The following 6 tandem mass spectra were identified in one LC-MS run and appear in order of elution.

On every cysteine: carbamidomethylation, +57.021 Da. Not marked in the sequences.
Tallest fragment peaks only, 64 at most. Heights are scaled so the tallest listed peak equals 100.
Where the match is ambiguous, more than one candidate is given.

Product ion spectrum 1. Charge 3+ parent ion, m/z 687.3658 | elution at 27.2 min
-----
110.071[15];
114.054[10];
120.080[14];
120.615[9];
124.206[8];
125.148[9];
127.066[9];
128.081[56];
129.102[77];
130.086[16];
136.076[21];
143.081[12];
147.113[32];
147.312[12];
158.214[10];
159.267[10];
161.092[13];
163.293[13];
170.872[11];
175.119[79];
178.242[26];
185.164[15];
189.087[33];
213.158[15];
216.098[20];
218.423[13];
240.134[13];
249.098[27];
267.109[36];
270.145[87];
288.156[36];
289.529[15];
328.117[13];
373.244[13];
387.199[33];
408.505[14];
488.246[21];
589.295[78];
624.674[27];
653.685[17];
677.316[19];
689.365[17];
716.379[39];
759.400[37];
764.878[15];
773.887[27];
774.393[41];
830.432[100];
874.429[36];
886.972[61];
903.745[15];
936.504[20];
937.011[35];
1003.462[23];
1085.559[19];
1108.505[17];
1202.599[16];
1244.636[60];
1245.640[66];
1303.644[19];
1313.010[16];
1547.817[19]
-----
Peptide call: TSVILDKTAKEDAVTTPDR, probability 99%
Peak identities:
175.119 → y1
387.199 → y3
488.246 → y4
589.295 → y5
759.400 → y7
874.429 → y8
1003.462 → y9
1202.599 → y11
1303.644 → y12
716.379 → y13++
773.887 → y14++
830.432 → y15++
886.972 → y16++
936.504 → y17++
624.674 → y17+++
653.685 → y18+++
189.087 → b2
288.156 → b3
764.878 → y14-H2O++
270.145 → b3-H2O
161.092 → a2
185.164 → internal-VI-CO
213.158 → internal-VI
774.393 → y14++ iso1
937.011 → y17++ iso1

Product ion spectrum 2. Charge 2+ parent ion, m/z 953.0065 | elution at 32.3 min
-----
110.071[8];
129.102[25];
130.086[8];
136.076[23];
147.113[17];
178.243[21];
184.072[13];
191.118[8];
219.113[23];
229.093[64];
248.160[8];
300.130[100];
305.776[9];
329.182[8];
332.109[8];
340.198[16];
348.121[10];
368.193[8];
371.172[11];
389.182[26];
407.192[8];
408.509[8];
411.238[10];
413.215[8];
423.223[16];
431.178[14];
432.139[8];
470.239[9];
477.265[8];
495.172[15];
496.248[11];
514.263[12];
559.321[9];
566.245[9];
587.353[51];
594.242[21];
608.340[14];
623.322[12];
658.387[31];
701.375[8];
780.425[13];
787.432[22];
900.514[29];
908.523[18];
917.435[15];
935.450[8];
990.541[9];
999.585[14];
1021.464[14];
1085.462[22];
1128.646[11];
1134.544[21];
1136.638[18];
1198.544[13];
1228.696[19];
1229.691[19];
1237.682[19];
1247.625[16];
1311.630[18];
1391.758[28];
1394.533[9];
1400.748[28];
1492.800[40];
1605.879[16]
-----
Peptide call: NNALTYTQVIEAPNKTK, probability 99%
Peak identities:
147.113 → y1
248.160 → y2
587.353 → y5
658.387 → y6
787.432 → y7
900.514 → y8
999.585 → y9
1228.696 → y11
1391.758 → y12
1492.800 → y13
1605.879 → y14
229.093 → b2
300.130 → b3
413.215 → b4
514.263 → b5
1247.625 → b11
129.102 → y1-H2O
130.086 → y1-NH3
496.248 → b5-H2O
329.182 → internal-TQV
340.198 → internal-PNK
411.238 → internal-APNK
136.076 → Y immonium
1229.691 → y11 iso1
Apparently also in the isolation window: AFSTVYTIDKATGKFEK/2 at m/z 953.50, with b2 219.113, b4 407.192, y3 423.223, y5 608.340, y7 780.425, y8 908.523, y10 1136.638, y11 1237.682, y12 1400.748

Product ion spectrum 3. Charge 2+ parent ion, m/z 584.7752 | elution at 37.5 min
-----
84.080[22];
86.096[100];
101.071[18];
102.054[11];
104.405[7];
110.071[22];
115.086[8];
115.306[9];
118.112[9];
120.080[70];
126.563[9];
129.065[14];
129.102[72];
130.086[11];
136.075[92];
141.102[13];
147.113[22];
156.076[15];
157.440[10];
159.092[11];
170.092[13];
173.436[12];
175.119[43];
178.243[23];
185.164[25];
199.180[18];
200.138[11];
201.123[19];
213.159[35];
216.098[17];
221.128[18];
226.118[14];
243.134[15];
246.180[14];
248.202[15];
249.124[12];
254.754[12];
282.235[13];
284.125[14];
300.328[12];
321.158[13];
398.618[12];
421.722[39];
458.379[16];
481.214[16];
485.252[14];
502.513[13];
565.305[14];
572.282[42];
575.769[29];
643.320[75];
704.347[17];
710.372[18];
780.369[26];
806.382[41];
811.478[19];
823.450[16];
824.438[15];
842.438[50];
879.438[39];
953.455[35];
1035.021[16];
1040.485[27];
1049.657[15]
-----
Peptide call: QSFYASFYR, probability 99%
Peak identities:
175.119 → y1
485.252 → y3
572.282 → y4
643.320 → y5
806.382 → y6
953.455 → y7
1040.485 → y8
216.098 → b2
321.158 → y2-NH3
101.071 → a1
575.769 → p-H2O++
120.080 → F immonium
136.075 → Y immonium

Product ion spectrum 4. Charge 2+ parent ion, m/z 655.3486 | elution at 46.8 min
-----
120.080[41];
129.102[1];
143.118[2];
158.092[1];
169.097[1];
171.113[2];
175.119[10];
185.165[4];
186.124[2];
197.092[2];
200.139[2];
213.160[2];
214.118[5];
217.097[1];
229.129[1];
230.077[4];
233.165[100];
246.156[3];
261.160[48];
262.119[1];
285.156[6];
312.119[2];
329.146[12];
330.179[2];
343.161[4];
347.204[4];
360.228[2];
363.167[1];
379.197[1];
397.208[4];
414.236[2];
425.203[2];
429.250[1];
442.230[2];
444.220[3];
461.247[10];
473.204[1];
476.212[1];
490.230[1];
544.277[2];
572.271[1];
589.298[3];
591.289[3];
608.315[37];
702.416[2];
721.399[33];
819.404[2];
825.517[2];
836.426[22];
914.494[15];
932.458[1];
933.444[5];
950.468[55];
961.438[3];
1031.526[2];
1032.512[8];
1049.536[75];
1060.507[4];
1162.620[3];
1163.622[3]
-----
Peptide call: FIVNDIFNTAR, probability 99%
Peak identities:
175.119 → y1
246.156 → y2
347.204 → y3
461.247 → y4
608.315 → y5
721.399 → y6
836.426 → y7
950.468 → y8
1049.536 → y9
1162.620 → y10
261.160 → b2
360.228 → b3
589.298 → b5
158.092 → y1-NH3
229.129 → y2-NH3
330.179 → y3-NH3
444.220 → y4-NH3
591.289 → y5-NH3
819.404 → y7-NH3
932.458 → y8-H2O
933.444 → y8-NH3
1031.526 → y9-H2O
1032.512 → y9-NH3
572.271 → b5-NH3
233.165 → a2
185.165 → internal-IV-CO
186.124 → internal-VN-CO
213.160 → internal-IV
214.118 → internal-VN
230.077 → internal-ND
262.119 → internal-FN
329.146 → internal-VND
343.161 → internal-NDI
363.167 → internal-FNT
442.230 → internal-IVND
490.230 → internal-NDIF
120.080 → F immonium
1163.622 → y10 iso1

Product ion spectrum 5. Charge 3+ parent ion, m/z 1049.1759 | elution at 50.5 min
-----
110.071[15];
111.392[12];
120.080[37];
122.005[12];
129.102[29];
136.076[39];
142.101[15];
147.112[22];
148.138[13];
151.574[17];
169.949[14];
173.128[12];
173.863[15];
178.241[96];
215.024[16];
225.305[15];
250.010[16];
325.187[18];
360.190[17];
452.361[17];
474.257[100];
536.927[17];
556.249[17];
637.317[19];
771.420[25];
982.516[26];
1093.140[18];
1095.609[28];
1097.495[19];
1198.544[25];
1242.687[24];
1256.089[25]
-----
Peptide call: KELTAIDPNIFIYGEGWTAGTCAYPTEK, probability 90%
Peak identities:
147.112 → y1
474.257 → y4
637.317 → y5
1097.495 → y10
1198.544 → y11
771.420 → b7
982.516 → b9
1095.609 → b10
1242.687 → b11
129.102 → y1-H2O
325.187 → internal-PNI
120.080 → F immonium
136.076 → Y immonium

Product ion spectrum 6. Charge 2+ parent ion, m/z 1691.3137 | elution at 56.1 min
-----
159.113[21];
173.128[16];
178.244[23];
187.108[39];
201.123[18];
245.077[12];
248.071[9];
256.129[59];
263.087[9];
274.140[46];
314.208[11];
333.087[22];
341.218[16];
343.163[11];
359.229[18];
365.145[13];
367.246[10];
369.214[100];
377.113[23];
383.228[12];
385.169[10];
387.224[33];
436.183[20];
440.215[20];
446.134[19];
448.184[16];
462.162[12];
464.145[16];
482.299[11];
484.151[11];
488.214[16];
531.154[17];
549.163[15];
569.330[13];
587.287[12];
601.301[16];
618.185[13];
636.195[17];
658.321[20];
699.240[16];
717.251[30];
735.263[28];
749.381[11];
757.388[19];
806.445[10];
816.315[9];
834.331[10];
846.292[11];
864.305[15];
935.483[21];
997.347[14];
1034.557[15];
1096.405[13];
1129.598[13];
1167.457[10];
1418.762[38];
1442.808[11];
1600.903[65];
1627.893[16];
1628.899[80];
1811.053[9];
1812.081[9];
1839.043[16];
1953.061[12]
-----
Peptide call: SVSIISYNAVIDRPLPINDFAVGDCSESVED, probability 90%
Organism: Prevotella intermedia
Peak identities:
263.087 → y2
997.347 → y9
1096.405 → y10
1167.457 → y11
187.108 → b2
274.140 → b3
387.224 → b4
935.483 → b9
1034.557 → b10
1418.762 → b13
1628.899 → b15
1839.043 → b17
1953.061 → b18
245.077 → y2-H2O
256.129 → b3-H2O
369.214 → b4-H2O
482.299 → b5-H2O
569.330 → b6-H2O
806.445 → b15-NH3++
159.113 → a2
359.229 → a4
1600.903 → a15
1811.053 → a17
173.128 → internal-SI-CO
201.123 → internal-SI
248.071 → internal-CS
314.208 → internal-SII
333.087 → internal-GDC
343.163 → internal-IND
365.145 → internal-SYN
367.246 → internal-RPL
377.113 → internal-CSE
436.183 → internal-SYNA
440.215 → internal-PIND
448.184 → internal-NDFA
464.145 → internal-CSES
587.287 → internal-PINDF
658.321 → internal-PINDFA

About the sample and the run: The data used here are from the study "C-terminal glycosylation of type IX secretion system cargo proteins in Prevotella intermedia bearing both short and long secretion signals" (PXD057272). The biological material was derived from Prevotella intermedia ATCC 25611 = DSM 20706. The sample: strain: ATCC 25611; medium: brain-heart infusion and tryptic soy broth with hemin, vitamin K and cysteine; time: 24 h growth. The peptides result from digestion with trypsin. Run on Orbitrap Fusion Lumos.